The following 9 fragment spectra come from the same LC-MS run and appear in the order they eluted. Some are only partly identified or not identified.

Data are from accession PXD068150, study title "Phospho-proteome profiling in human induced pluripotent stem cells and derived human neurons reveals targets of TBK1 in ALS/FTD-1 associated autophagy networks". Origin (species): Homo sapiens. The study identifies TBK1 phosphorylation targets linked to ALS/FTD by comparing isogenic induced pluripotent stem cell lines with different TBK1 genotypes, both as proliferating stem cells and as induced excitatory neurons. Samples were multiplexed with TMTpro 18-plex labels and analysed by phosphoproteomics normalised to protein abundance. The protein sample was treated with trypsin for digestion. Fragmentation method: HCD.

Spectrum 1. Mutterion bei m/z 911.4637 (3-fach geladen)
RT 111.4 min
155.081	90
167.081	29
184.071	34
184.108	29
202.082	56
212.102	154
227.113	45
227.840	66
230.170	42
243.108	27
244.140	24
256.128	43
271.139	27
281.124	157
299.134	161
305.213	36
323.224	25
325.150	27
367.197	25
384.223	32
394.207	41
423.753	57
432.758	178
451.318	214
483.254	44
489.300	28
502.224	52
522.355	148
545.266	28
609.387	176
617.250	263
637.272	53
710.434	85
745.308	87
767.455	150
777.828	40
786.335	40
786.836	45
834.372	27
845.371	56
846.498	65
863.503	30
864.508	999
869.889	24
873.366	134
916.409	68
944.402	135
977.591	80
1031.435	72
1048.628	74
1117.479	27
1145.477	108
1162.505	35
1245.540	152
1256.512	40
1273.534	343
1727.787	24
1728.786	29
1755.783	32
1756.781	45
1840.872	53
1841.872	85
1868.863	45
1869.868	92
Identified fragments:
mz,ion
155.081,int(PG)
184.071,int(SN-H2O)
184.108,int(PN-CO)
202.082,int(SN)
212.102,int(PN)
227.113,b2-NH3
243.108,int(NQ)
244.140,b2
256.128,int(PGT)
281.124,int(PNS-H2O)
299.134,int(PNS)
305.213,cleaved tag
423.753,y6-H2O^2+
432.758,y6^2+
451.318,y1
483.254,int(PNSIA)
489.300,y7^2+
502.224,b4
522.355,y2
609.387,y3
617.250,b5
637.272,b11^2+
710.434,y4
745.308,b6
767.455,y5
777.828,b14-NH3^2+
786.335,b14^2+
786.836,b14^2+ iso1
845.371,a7
846.498,y6-H2O
864.508,y6
869.889,b16-NH3^2+
873.366,b7
916.409,a8
944.402,b8
977.591,y7
1031.435,b9
1048.628,y8
1117.479,a10
1145.477,b10
1245.540,a11
1256.512,b11-NH3
1273.534,b11
1727.787,a16
1728.786,a16 iso1
1755.783,b16
1756.781,b16 iso1
1840.872,a17
1841.872,a17 iso1
1868.863,b17
1869.868,b17 iso1
Matches:
#1 SREEDQQASNQPNSIALPGTSAK[TMTpro] | 0.99
PTMs: a TMTpro tag on K23 | Explained intensity: 92% | Bonds covered: 18 of 22 | Taxon: Homo sapiens | Neutral mass: 2731.369 Da | Order not fixed by the main ion series: S1-R2, P12-S14

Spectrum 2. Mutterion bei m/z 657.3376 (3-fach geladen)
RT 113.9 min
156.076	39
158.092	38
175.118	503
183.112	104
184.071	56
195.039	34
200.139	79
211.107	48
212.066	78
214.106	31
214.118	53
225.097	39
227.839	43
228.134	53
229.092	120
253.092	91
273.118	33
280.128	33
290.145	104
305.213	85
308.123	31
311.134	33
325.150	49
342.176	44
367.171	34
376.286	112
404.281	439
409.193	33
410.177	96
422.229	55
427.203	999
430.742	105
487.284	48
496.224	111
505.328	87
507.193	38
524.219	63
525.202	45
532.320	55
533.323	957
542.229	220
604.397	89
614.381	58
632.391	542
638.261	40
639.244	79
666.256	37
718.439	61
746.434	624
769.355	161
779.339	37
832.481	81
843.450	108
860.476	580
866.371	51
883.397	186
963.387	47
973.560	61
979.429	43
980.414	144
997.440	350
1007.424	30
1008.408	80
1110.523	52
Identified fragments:
mz,ion
158.092,y1-NH3
175.118,y1
200.139,int(NL-CO)
214.106,y3^2+
214.118,int(VN)
225.097,int(N[Deamidated]H-CO)
228.134,int(NL)
229.092,int(NN)
253.092,int(N[Deamidated]H)
273.118,y2-NH3
290.145,y2
305.213,cleaved tag
342.176,int(NNL)
376.286,a1
404.281,b1
409.193,y3-H2O
410.177,y3-NH3
427.203,y3
505.328,a2
524.219,y4-H2O
525.202,y4-NH3
533.323,b2
542.229,y4
604.397,a3
614.381,b3-H2O
632.391,b3
638.261,y5-H2O
639.244,y5-NH3
718.439,a4
746.434,b4
769.355,y6
832.481,a5
843.450,b5-NH3
860.476,b5
866.371,y7-NH3
883.397,y7
973.560,b6
979.429,y8-H2O
980.414,y8-NH3
997.440,y8
1110.523,y9
Matches:
#1 [TMTpro]-VEVNNLNNLNN[Deamidated]HDR | 0.99
PTMs: a TMTpro tag on the N-terminus and deamidation on N11 | Explained intensity: 86% | Bonds covered: 12 of 13 | Taxon: Homo sapiens | Neutral mass: 1968.991 Da | Order not fixed by the main ion series: L9-N10

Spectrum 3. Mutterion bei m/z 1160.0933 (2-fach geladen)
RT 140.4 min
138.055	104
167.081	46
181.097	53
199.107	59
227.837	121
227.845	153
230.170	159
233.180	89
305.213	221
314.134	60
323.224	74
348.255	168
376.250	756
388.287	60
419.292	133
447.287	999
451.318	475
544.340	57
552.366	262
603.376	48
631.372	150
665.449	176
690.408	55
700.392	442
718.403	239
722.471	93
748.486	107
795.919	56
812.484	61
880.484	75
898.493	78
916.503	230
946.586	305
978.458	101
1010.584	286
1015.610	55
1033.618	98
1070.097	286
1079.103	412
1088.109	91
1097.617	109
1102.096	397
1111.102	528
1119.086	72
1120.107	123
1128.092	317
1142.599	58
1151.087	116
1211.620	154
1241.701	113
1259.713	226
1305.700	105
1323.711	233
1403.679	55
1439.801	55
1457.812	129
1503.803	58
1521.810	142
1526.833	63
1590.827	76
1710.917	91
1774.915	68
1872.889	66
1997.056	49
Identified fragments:
mz,ion
181.097,int(PT-H2O)
199.107,int(PT)
305.213,cleaved tag
348.255,a1
376.250,b1
419.292,a2
447.287,b2
451.318,y1
544.340,b3
552.366,y2
603.376,a4
631.372,b4
665.449,y3
690.408,a5
700.392,b5-H2O
718.403,b5
748.486,y4-CH4SO
795.919,y12-H3PO4^2+
812.484,y4
898.493,b7-H2O
916.503,b7
946.586,y6-CH4SO
1010.584,y6
1111.102,parent-H3PO4^2+
1128.092,parent-CH4SO^2+
1142.599,b9
1151.087,parent-H2O^2+
1211.620,b10-H3PO4
1305.700,y9-H3PO4
1403.679,y9
1503.803,y11-H3PO4
1590.827,y12-H3PO4
1774.915,y14-H3PO4
1872.889,y14
Matches:
#1 [TMTpro]-AAPSSPTPES[Phospho]PTM[Oxidation]LTK[TMTpro] | 0.75
#2 [TMTpro]-AAPSS[Phospho]PTPESPTM[Oxidation]LTK[TMTpro] | 0.15
#3 [TMTpro]-AAPSSPT[Phospho]PESPTM[Oxidation]LTK[TMTpro] | 0.05
Taxon: Homo sapiens | Neutral mass: 2318.172 Da

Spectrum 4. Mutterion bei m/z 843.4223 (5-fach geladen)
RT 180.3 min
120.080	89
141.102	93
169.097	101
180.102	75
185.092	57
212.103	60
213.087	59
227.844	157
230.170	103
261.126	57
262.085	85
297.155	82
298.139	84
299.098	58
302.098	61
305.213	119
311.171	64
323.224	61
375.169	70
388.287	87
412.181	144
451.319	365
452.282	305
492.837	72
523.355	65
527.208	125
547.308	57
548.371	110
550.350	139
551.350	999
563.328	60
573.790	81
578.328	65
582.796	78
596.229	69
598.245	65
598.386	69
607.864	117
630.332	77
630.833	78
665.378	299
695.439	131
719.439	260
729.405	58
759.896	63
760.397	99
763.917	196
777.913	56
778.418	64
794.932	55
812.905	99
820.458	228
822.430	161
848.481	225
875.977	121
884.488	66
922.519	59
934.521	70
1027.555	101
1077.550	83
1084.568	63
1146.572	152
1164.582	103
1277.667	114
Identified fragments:
mz,ion
120.080,immonium F
141.102,int(PA-CO)
169.097,int(PA)
212.103,int(NP)
261.126,int(LM[Oxidation])
262.085,int(M[Oxidation]N)
297.155,int(PAQ)
298.139,int(PAE)
302.098,int(DGE)
305.213,cleaved tag
375.169,int(LM[Oxidation]N)
412.181,int(PAEN)
451.319,y1
452.282,b1
492.837,y3^2+
523.355,a2
527.208,int(PAEND)
550.350,y4^2+
551.350,b2
598.245,int(PAQDGE)
607.864,y5^2+
665.378,y6^2+
719.439,b4
729.405,y7^2+
763.917,y8-H3PO4^2+
812.905,y8^2+
820.458,y9-H3PO4^2+
848.481,b5
884.488,y10-H3PO4^2+
1077.550,b7
1084.568,y14-H3PO4^2+
1146.572,b8-H2O
1164.582,b8
1277.667,b9
Matches:
#1 [TMTpro]-FVPAENDSILM[Oxidation]NPAQDGEVQLS[Phospho]QN[Deamidated]DDK[TMTpro]TK[TMTpro] | 0.85
#2 anything else | 0.15
PTMs: a TMTpro tag on the N-terminus, oxidation on M11, phosphorylation on S22, deamidation on N24, a TMTpro tag on K27 and a TMTpro tag on K29 | Explained intensity: 68% | Bonds covered: 14 of 28 | Taxon: Homo sapiens | Neutral mass: 4212.075 Da | Order not fixed by the main ion series: P3-A4, N6-D7, L10-L21, K27-T28

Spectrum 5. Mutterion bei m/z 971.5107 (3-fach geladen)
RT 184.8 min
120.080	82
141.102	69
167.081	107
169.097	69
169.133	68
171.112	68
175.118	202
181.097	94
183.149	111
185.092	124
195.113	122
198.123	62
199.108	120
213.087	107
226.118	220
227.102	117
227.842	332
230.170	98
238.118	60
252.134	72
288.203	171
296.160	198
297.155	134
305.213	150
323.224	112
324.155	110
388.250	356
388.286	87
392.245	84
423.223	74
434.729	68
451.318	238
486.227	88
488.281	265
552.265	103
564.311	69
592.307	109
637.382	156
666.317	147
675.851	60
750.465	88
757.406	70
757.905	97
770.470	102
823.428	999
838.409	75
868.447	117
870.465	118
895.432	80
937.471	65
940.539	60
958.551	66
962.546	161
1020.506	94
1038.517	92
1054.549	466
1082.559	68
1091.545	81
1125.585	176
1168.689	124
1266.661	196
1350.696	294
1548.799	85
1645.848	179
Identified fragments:
mz,ion
141.102,int(AP-CO)
167.081,int(PS-H2O)
169.097,int(AP)
171.112,int(AV)
175.118,y1
181.097,int(PT-H2O)
185.092,int(PS)
195.113,int(PP)
198.123,int(PQ-CO)
199.108,int(PT)
226.118,int(PQ)
288.203,y2
296.160,int(PPT)
297.155,int(PQA)
305.213,cleaved tag
486.227,b1
488.281,y4
592.307,int(PPTPQA)
666.317,b3-H2O
675.851,y13^2+
770.470,b5-H3PO4
823.428,y16^2+
868.447,b5
870.465,y8
937.471,b6-H2O
958.551,b7-H3PO4
1038.517,b7-H2O
1054.549,y10
1125.585,y11
1168.689,b9-H3PO4
1266.661,b9
1350.696,y13
1548.799,y15
1645.848,y16
Matches:
#1 [TMTpro]-T[Phospho]PTLASTPIPPTPQAPSPAVDAEIR at M+1 | 0.99
PTMs: a TMTpro tag on the N-terminus and phosphorylation on T1 | Explained intensity: 63% | Bonds covered: 11 of 24 | Taxon: Homo sapiens | Neutral mass: 2911.510 Da (M+1 peak) | Order not fixed by the main ion series: P2-A5, S6-I9, P11-T12, P13-Q14, P16-S17, P18-D21, A22-E23

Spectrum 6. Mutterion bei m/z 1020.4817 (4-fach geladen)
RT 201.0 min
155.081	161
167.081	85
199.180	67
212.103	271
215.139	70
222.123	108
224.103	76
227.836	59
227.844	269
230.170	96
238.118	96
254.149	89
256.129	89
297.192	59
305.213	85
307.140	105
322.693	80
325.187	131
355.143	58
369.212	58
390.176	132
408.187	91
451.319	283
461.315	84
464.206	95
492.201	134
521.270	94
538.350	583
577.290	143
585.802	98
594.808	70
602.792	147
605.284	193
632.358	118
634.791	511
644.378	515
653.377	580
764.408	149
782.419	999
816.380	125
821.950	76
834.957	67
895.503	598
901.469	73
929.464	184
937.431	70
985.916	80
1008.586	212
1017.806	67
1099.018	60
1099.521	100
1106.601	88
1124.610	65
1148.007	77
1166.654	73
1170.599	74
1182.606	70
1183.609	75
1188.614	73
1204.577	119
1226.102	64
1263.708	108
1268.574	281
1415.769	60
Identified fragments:
mz,ion
155.081,int(PG)
212.103,int(PN)
215.139,int(TL)
238.118,int(PGT-H2O)
254.149,int(PGV)
256.129,int(PGT)
305.213,cleaved tag
322.693,b3-H3PO4^2+
325.187,int(LPN)
355.143,int(PPC[Carbamidomethyl])
369.212,int(PGTL)
451.319,y1
461.315,b1
492.201,int(PPC[Carbamidomethyl]H)
538.350,y2
605.284,int(PPC[Carbamidomethyl]HL)
632.358,y9^2+
634.791,b8-H3PO4^2+
644.378,b3-H3PO4
653.377,y3
764.408,y4-H2O
782.419,y4
895.503,y5
985.916,b13^2+
1008.586,y6
1099.018,b16-H3PO4^2+
1099.521,b16-H3PO4^2+ iso1
1148.007,b16^2+
1166.654,y8
1263.708,y9
1268.574,b8-H3PO4
Matches:
#1 [TMTpro]-RNS[Phospho]PM[Oxidation]AQT[Phospho]PPC[Carbamidomethyl]HLPNIPGVTS[Phospho]PGTLIEDSK[TMTpro] | 0.80
#2 [TMTpro]-RNS[Phospho]PM[Oxidation]AQT[Phospho]PPC[Carbamidomethyl]HLPNIPGVT[Phospho]SPGTLIEDSK[TMTpro] | 0.10
Taxon: Homo sapiens | Neutral mass: 4077.898 Da

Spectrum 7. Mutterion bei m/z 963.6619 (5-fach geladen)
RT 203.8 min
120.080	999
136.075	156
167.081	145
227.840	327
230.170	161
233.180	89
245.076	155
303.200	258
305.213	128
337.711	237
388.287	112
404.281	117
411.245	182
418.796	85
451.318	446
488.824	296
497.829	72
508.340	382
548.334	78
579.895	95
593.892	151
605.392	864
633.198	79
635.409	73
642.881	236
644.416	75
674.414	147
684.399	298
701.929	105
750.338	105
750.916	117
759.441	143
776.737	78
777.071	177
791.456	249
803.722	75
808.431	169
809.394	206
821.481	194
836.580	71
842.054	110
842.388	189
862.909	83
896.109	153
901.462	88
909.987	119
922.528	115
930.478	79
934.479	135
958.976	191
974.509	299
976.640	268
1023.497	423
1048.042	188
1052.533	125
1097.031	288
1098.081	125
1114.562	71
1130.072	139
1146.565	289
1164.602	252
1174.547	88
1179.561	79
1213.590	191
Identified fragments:
mz,ion
120.080,immonium F
136.075,immonium Y
245.076,int(ED)
303.200,y3^2+
305.213,cleaved tag
337.711,y4-H3PO4^2+
404.281,b1
411.245,y5-H3PO4^2+
418.796,b2^2+
451.318,y1
488.824,b4-H3PO4^2+
508.340,y2
548.334,int(DK[TMTpro])
593.892,b6-H3PO4^2+
605.392,y3
642.881,b6^2+
644.416,b7-H3PO4^2+
674.414,y4-H3PO4
684.399,b7-H2O^2+
821.481,y5-H3PO4
836.580,b2
842.054,y16^3+
842.388,y16^3+ iso1
922.528,y6-H3PO4
930.478,y10^2+
976.640,b4-H3PO4
1213.590,y16-H3PO4^2+
Matches:
#1 [TMTpro]-VK[TMTpro]AS[Phospho]PITNDGEDEFVPS[Phospho]DGLDK[TMTpro]DEYTFS[Phospho]PGK[TMTpro] | 0.75
#2 [TMTpro]-VK[TMTpro]AS[Phospho]PIT[Phospho]NDGEDEFVPSDGLDK[TMTpro]DEYTFS[Phospho]PGK[TMTpro] | 0.05
#3 [TMTpro]-VK[TMTpro]AS[Phospho]PITNDGEDEFVPSDGLDK[TMTpro]DEY[Phospho]TFS[Phospho]PGK[TMTpro] | 0.05
#4 anything else | 0.15
Taxon: Homo sapiens | Neutral mass: 4813.273 Da

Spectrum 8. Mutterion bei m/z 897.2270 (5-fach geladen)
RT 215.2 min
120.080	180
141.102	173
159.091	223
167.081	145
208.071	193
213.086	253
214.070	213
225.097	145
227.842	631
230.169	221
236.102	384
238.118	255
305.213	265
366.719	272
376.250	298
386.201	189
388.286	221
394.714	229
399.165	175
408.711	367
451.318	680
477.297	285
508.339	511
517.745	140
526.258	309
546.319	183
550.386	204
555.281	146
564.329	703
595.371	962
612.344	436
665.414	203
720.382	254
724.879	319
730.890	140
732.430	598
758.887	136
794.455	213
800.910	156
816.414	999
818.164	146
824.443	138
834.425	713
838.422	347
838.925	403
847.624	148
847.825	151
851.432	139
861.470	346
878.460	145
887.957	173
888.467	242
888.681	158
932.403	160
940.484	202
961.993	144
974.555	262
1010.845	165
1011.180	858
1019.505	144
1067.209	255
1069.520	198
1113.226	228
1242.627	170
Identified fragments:
mz,ion
120.080,immonium F
159.091,immonium W
305.213,cleaved tag
366.719,y4^2+
376.250,b1
399.165,int(PDW)
451.318,y1
477.297,b2
508.339,y2
546.319,b3-H2O
564.329,b3
595.371,y3
720.382,b5-H3PO4
732.430,y4
834.425,b6-H3PO4
838.422,y13^2+
838.925,y13^2+ iso1
861.470,y5
887.957,y14^2+
888.467,y14^2+ iso1
932.403,b6
974.555,y6
1010.845,y21^3+
1011.180,y21^3+ iso1
Matches:
#1 [TMTpro]-ATSSS[Phospho]NPSS[Phospho]PAPDWYK[TMTpro]DFVTDADAEVLEHSGK[TMTpro] at M+1 | 0.45
#2 [TMTpro]-ATSS[Phospho]SNPSS[Phospho]PAPDWYK[TMTpro]DFVTDADAEVLEHSGK[TMTpro] at M+1 | 0.25
#3 [TMTpro]-ATSSS[Phospho]NPS[Phospho]SPAPDWYK[TMTpro]DFVTDADAEVLEHSGK[TMTpro] at M+1 | 0.05
#4 [TMTpro]-ATSS[Phospho]SNPS[Phospho]SPAPDWYK[TMTpro]DFVTDADAEVLEHSGK[TMTpro] at M+1 | 0.05
#5 anything else | 0.20
Neutral mass: 4481.099 Da (M+1 peak)

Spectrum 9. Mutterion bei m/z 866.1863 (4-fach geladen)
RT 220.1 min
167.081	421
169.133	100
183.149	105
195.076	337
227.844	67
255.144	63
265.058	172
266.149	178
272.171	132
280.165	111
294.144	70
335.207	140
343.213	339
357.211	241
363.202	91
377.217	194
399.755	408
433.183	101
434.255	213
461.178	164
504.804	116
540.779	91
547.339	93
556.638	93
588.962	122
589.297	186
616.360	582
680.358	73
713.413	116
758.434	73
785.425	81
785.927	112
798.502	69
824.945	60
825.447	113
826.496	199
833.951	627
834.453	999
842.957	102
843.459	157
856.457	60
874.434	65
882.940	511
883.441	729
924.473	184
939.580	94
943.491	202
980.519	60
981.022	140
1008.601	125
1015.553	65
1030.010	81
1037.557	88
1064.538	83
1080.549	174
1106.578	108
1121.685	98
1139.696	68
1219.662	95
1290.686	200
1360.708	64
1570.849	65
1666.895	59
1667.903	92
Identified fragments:
mz,ion
255.144,y2-NH3
265.058,int(S[Phospho]P)
272.171,y2
363.202,y6-NH3^2+
434.255,b1
461.178,int(PS[Phospho]PV)
540.779,y9^2+
547.339,b2
588.962,y15^3+
589.297,y15^3+ iso1
616.360,b3-H3PO4
680.358,y12-H3PO4^2+
713.413,b4-H3PO4
785.425,y14-H3PO4^2+
785.927,y14-H3PO4^2+ iso1
826.496,b5-H3PO4
833.951,y15-H3PO4^2+
834.453,y15-H3PO4^2+ iso1
856.457,y7
874.434,y15-NH3^2+
882.940,y15^2+
883.441,y15^2+ iso1
924.473,b5
939.580,b6-H3PO4
943.491,y8
1037.557,b6
1080.549,y9
1106.578,b7-H2O
1139.696,b8-H3PO4
1219.662,b8-H2O
1290.686,y11
1666.895,y15-H3PO4
1667.903,y15-H3PO4 iso1
Matches:
#1 [TMTpro]-ELS[Phospho]PLISLPS[Phospho]PVPPLS[Phospho]PIHSNQQTLPR | 0.85
#2 [TMTpro]-ELS[Phospho]PLIS[Phospho]LPSPVPPLS[Phospho]PIHSNQQTLPR | 0.10
PTMs: a TMTpro tag on the N-terminus, phosphorylation on S3, phosphorylation on S10 and phosphorylation on S16 | Explained intensity: 61% | Bonds covered: 10 of 26 | Taxon: Homo sapiens | Neutral mass: 3460.716 Da | Order not fixed by the main ion series: S3-L5, S7-V12, P13-S16, P17-I18, N21-L25, P26-R27